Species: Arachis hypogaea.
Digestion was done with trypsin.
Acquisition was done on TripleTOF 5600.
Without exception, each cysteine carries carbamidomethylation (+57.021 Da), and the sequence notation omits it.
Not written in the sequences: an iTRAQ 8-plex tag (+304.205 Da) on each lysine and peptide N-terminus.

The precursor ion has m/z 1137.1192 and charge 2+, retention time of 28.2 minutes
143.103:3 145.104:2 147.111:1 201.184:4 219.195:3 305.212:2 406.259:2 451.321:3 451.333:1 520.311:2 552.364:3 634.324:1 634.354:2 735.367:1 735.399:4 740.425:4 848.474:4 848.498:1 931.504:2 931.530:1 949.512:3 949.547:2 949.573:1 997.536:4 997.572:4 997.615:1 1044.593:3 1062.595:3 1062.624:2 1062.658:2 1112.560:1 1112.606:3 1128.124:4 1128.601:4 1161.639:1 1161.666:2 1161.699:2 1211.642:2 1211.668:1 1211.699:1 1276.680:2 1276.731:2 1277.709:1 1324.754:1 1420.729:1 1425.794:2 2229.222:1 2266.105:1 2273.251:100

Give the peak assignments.
451.321 = y1+, 552.364 = y2+, 740.425 = y4+, 997.572 = y7+, 1112.606 = y8+, 1211.668 = y9+, 1324.754 = y10+, 1425.794 = y11+, 406.259 = b1+, 520.311 = b2+, 634.354 = b3+, 735.399 = b4+, 848.474 = b5+, 949.512 = b6+, 1062.624 = b7+, 1161.666 = b8+, 1276.680 = b9+, 931.504 = b6-H2O+, 1044.593 = b7-H2O+, 1128.124 = p-H2O++, 1128.601 = p-NH3++, 305.212 = whole tag

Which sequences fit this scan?
TNNTLTIVDSGIGMTK - 0.99

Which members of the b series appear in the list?
b1, b2, b3, b4, b5, b6, b7, b8 and b9.

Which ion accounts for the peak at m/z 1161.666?
The m/z 1161.666 peak is b8+, meaning the first 8 residues (TNNTLTIV), charge 1+.